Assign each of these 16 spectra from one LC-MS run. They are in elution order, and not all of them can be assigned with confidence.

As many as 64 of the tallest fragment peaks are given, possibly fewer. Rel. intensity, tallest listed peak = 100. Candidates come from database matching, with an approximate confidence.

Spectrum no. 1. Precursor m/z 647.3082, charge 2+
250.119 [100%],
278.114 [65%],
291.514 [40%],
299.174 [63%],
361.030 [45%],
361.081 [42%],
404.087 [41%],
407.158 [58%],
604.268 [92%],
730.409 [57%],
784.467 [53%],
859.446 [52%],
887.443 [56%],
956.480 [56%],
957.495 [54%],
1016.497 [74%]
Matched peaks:
250.12	a2
278.11	b2
407.16	b3
604.27	y5
887.44	y7
1016.50	y8
Top hit: NYEIK[+42.0106]NEADR
Chance of being right: 90%

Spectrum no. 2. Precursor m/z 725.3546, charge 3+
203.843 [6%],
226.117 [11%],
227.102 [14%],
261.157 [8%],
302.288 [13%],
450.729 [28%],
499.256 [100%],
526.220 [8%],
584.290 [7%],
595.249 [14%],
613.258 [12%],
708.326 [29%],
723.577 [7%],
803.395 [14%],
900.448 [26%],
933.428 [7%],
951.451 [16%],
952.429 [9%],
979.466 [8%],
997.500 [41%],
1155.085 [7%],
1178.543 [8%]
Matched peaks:
226.12	internal PQ
227.10	internal PE
261.16	y2
450.73	y10++
499.26	y11++
526.22	b5
595.25	b6-H2O
613.26	b6
708.33	b7-H2O
803.40	y9
900.45	y10
933.43	b9-H2O
951.45	b9
997.50	y11
Top hit: ETSHASLPQPEPPGGGGSK[+42.0106]GNK
Chance of being right: 90%

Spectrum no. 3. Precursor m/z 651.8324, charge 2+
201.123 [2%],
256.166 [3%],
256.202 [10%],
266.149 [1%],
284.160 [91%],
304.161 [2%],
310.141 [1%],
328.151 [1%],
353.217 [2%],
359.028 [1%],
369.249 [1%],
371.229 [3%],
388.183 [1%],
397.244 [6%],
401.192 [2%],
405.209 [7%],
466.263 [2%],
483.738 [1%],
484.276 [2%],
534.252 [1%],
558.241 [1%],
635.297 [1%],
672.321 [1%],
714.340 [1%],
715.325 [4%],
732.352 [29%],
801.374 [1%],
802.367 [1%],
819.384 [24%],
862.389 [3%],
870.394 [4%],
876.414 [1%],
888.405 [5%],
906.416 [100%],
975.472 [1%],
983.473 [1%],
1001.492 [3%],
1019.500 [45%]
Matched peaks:
201.12	internal IS
256.17	a2
266.15	b2-H2O
284.16	b2
304.16	y2
310.14	internal PTE-H2O
328.15	internal PTE
353.22	internal K[+42.0106]IS-H2O
369.25	a3
371.23	internal K[+42.0106]IS
388.18	y3-NH3
397.24	b3
401.19	y7-H2O++
405.21	y3
466.26	b4-H2O
484.28	b4
534.25	y4
558.24	internal PTETE
635.30	y5
714.34	y6-H2O
715.33	y6-NH3
732.35	y6
801.37	y7-H2O
819.38	y7
888.41	y8-H2O
906.42	y8
1001.49	y9-H2O
1019.50	y9
Top hit: [+42.0106]-AK[+42.0106]ISSPTETER
Chance of being right: 99%

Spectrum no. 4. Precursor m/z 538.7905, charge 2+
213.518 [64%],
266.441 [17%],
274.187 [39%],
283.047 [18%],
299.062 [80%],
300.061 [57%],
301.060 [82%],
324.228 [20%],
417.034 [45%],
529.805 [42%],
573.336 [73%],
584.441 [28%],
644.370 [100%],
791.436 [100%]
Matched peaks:
274.19	y2
573.34	y4
644.37	y5
791.44	y6
Top hit: EGVFAK[+42.0106]EVR
Chance of being right: 99%

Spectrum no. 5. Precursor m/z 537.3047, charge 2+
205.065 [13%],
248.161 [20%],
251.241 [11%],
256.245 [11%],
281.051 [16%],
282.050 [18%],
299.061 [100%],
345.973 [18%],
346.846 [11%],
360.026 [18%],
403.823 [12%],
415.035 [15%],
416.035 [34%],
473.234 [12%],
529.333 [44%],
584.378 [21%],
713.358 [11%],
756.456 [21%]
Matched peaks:
248.16	y2
529.33	y5
713.36	b7
756.46	y7
Top hit: IGM[+15.9949]GK[+42.0106]PAITK
Chance of being right: 90%

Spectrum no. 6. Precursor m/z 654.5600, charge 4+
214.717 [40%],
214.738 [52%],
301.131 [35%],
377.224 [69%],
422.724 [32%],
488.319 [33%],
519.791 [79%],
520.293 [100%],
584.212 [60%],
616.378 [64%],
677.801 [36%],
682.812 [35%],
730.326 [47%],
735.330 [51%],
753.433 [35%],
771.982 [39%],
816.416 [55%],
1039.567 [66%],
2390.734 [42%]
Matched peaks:
377.22	y6++
488.32	y4
616.38	y5
730.33	b6
735.33	y12++
753.43	y6
Top hit: ADKDYHFK[+42.0106]VDNDENEHQLSLR
Chance of being right: 60%
Close rivals: ADK[+42.0106]DYHFKVDNDENEHQLSLR [25%]

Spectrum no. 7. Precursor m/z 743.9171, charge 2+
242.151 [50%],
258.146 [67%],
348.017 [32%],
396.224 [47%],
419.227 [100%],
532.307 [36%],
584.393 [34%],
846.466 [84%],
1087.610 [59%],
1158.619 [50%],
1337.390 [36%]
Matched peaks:
242.15	internal AK[+42.0106]
258.15	b3
419.23	y4
532.31	y5
846.47	y8
1087.61	y10
Top hit: SIGAAAK[+42.0106]SQVISNAK
Chance of being right: 90%

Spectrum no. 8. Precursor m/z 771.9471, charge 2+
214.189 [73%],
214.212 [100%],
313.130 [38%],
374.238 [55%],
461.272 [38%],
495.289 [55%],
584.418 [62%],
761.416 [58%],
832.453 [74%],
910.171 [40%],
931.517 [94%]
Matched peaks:
374.24	y3
461.27	y4
495.29	b5-H2O
761.42	y8
832.45	y9
931.52	y10
Top hit: VLQATVVAVGSGSK[+42.0106]GK
Chance of being right: 60%
Close rivals: VLQATVVAVGSGSKGK[+42.0106] [30%]

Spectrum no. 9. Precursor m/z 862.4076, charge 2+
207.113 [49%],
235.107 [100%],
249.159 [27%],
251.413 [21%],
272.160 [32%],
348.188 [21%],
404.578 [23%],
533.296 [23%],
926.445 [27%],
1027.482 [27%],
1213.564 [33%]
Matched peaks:
207.11	a2
235.11	b2
272.16	internal TK[+42.0106]
348.19	b3
533.30	y4
926.45	y7
1027.48	y8
1213.56	y10
Top hit: YALYDATYETK[+42.0106]ESK
Chance of being right: 75%
Close rivals: YALYDATYETKESK[+42.0106] [10%]

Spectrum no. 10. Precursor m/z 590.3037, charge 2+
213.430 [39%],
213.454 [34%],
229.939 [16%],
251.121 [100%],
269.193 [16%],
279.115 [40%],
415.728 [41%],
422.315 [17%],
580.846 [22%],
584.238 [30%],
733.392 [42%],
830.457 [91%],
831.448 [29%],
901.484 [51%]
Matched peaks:
251.12	a2
279.12	b2
415.73	y6++
733.39	y5
830.46	y6
901.48	y7
Top hit: MFAPTK[+42.0106]TWR
Chance of being right: 90%

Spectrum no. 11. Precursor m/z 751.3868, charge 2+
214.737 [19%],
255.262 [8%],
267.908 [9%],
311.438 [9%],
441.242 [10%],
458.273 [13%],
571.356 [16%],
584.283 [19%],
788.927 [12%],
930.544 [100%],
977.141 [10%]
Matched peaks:
441.24	y4-NH3
458.27	y4
571.36	y5
930.54	y8
Top hit: DDNGK[+42.0106]PYVLPSVR
Chance of being right: 85%
Close rivals: something unlisted [15%]

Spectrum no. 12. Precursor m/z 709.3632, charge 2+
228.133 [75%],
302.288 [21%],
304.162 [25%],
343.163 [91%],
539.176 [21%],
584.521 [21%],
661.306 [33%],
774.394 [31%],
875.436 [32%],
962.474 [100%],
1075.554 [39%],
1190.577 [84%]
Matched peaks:
228.13	b2
304.16	y2
343.16	b3
661.31	y5
774.39	y6
875.44	y7
962.47	y8
1075.55	y9
1190.58	y10
Top hit: GK[+42.0106]DISTILDEER
Chance of being right: 95%
Close rivals: [+42.0106]-GKDISTILDEER [5%]

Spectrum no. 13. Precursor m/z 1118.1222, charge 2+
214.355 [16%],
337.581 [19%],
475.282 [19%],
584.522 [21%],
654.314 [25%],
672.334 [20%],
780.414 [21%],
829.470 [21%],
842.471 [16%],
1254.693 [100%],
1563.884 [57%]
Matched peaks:
475.28	y4
654.31	b8-H2O
829.47	y8
1254.69	y12
1563.88	y15
Top hit: GSLGQGTAPVLPGK[+42.0106]TGPTVTQVK
Chance of being right: 60%
Close rivals: something unlisted [40%]

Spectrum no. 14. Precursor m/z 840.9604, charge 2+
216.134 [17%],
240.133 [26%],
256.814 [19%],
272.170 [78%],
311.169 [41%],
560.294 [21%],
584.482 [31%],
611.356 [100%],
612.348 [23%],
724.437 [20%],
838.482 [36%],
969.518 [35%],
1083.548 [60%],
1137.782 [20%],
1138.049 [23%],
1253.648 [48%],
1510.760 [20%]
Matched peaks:
240.13	b3-H2O
272.17	y2
311.17	b4-H2O
611.36	y5
724.44	y6
838.48	y7
969.52	y8
1083.55	y9
1253.65	y10
Top hit: AVSAVK[+42.0106]NMNLPEIPR
Chance of being right: 99%

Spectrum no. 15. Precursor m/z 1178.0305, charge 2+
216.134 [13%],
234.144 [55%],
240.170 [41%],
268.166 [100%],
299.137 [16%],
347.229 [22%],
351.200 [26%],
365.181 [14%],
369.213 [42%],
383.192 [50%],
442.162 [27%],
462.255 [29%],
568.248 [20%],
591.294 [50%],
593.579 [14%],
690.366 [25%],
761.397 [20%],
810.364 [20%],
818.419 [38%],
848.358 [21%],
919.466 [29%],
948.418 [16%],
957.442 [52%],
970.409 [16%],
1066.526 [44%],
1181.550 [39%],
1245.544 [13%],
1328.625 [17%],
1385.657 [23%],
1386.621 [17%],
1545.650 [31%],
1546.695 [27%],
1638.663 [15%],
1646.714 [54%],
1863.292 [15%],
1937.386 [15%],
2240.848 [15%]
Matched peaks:
216.13	y2-H2O
234.14	y2
240.17	internal PK[+42.0106]-CO
268.17	internal PK[+42.0106]
299.14	a2
347.23	y3
351.20	internal PK[+42.0106]T-H2O
369.21	internal PK[+42.0106]T
383.19	internal DPK[+42.0106]
442.16	b3
462.26	y4
591.29	y5
690.37	y6
761.40	y7
810.36	b6
818.42	y8
919.47	y9
957.44	y17++
970.41	b7
1066.53	y10
1181.55	y11
1328.63	y12
1385.66	y13
1545.65	y14
1646.71	y15
Top hit: YYDPK[+42.0106]TC[+57.0215]GFDFTGAVEDISK
Chance of being right: 99%

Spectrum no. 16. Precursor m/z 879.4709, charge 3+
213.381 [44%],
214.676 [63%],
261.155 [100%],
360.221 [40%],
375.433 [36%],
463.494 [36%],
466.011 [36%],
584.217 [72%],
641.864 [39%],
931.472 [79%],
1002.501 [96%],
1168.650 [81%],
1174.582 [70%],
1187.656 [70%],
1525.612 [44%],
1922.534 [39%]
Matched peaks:
261.16	y3
360.22	y4
641.86	b12-NH3++
931.47	y9
1002.50	y10
1168.65	y22++
1174.58	y12
Top hit: TAQPHPK[+42.0106]LLGTIYTAAEEIEAVGGK
Chance of being right: 90%

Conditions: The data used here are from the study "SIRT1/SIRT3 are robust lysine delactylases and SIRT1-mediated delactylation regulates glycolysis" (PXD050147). Taxon: Homo sapiens. Sample details: strain: HepG2; material: cells; health: hepatoblastoma; genotype: wild type; extract: lysine acetylation peptide enrichment (pan anti-Kac). Cleaved with trypsin. Recorded with HCD fragmentation (instrument: Q Exactive HF).